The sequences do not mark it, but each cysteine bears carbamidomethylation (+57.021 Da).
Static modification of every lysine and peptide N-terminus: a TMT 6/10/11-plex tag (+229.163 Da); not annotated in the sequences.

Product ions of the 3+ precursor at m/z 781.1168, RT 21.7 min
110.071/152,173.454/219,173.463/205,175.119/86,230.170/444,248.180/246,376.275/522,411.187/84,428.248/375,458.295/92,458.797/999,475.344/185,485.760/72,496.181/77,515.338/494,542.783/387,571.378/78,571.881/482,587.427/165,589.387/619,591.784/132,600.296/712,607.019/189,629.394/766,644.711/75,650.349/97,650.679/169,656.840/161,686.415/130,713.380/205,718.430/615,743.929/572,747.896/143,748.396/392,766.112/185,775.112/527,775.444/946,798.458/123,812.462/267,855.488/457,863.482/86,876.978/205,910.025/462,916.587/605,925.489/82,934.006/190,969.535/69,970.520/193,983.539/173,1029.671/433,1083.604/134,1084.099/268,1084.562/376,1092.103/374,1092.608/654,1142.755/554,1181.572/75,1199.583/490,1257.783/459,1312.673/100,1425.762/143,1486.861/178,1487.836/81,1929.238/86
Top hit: KLTDIIN(deam)NDHENVK - 0.99
Mass error: +1.2 ppm
Share of listed intensity explained: 77%
Bonds covered: 11 of 13
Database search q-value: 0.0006
Protein match: Glycerol-3-phosphate dehydrogenase 1-like protein (GPD1L, Q8N335)
Precursor neutral mass: 2340.329 Da
Order not fixed by the main ion series: L2-D4
Matched peaks:
ion	m/z
immonium H	110.071
intact tag	230.170
y1+	376.275
y5++	428.248
b4++	458.797
y2+	475.344
y6++	485.760
int(NDHE)	496.181
b5++	515.338
y7++	542.783
y3-H2O+	571.378
b6++	571.881
b1+	587.427
y3+	589.387
y8-NH3++	591.784
y8++	600.296
b7++	629.394
y9++	656.840
b8++	686.415
y10++	713.380
y4+	718.430
b9++	743.929
p-H2O+++	775.112
p-NH3+++	775.444
b10++	812.462
y5+	855.488
b11++	876.978
b4+	916.587
b12-NH3++	925.489
b12++	934.006
y6+	970.520
b13++	983.539
b5+	1029.671
y7+	1084.562
b6+	1142.755
y8-H2O+	1181.572
y8+	1199.583
b7+	1257.783
y9+	1312.673
y10+	1425.762
b9+	1486.861

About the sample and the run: Sample species: Homo sapiens. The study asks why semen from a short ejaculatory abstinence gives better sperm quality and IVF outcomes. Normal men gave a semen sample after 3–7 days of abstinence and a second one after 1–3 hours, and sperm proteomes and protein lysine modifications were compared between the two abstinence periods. Sample conditions: material: sperm from semen; clinical group: normal. Proteins were proteolysed with trypsin. Fragment spectra were generated by HCD and measured on Orbitrap Fusion.